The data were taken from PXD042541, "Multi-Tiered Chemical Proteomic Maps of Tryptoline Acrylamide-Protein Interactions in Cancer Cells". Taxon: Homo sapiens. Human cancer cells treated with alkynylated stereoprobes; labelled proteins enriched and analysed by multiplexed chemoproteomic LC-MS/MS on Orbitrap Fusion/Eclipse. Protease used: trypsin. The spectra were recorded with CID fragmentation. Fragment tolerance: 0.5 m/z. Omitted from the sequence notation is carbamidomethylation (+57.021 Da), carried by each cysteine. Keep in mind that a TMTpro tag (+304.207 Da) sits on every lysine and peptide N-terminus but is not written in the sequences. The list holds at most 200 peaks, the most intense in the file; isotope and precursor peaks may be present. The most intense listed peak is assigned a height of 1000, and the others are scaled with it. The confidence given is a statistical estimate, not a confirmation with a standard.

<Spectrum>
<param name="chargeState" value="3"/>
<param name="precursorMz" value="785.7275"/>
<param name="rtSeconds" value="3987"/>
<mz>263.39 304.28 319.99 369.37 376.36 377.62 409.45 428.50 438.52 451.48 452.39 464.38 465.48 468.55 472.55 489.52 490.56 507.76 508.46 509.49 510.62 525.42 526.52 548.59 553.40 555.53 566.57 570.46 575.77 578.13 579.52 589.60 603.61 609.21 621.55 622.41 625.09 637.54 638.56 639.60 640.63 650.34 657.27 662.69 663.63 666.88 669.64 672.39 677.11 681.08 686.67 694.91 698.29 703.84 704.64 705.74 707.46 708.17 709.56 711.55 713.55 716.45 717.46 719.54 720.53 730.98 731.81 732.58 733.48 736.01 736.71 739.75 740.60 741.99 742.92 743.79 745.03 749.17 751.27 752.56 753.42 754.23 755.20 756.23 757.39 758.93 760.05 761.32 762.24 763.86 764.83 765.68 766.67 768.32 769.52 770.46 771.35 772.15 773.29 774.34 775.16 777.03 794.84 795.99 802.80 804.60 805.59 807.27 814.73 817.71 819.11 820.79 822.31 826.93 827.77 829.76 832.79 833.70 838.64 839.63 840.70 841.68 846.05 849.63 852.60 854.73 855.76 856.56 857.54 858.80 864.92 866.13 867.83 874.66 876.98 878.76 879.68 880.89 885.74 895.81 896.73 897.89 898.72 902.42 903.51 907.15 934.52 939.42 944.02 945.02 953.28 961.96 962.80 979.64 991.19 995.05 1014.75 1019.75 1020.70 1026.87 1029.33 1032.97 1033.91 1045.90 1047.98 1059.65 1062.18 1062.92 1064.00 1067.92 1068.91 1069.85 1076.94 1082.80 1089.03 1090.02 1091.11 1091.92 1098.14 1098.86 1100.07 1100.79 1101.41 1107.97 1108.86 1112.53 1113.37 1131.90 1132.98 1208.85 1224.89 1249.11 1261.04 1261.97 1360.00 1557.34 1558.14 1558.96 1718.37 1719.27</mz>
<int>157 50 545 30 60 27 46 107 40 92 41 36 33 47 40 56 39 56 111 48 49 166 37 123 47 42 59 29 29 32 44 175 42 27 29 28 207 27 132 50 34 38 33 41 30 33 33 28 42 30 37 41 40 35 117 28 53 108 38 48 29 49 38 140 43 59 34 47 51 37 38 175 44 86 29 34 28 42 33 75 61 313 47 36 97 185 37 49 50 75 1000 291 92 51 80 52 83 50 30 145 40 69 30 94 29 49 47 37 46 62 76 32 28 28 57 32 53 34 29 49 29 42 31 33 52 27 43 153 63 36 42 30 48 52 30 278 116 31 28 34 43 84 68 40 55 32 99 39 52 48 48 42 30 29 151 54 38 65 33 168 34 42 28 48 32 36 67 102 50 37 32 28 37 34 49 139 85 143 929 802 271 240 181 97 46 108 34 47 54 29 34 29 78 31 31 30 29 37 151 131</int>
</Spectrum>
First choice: FTPDIPTM(+15.99)LYHGTQEER
P(correct): 90%
PTMs: oxidation on M8 | Molecular formula: C98[13C]7H160N24[15N]2O33S | Calculated mass: 2354.1537 Da | Precursor error: +2.9 ppm | Matched intensity: 9% | Source protein: Lymphoid-specific helicase (HELLS, Q9NRZ9) | Location: 293-309 | Measured neutral mass: 2354.161 Da
Assigned peaks: 304.28 [y2], 719.54 [y6], 856.56 [y7], 739.75 [y12++], 795.99 [y13++], 878.76 [b5], 1026.87 [b15++], 525.42 [a2 or y13-H2O+++], 720.53 [y6 iso1], 857.54 [y7 iso1], 879.68 [b5 iso1]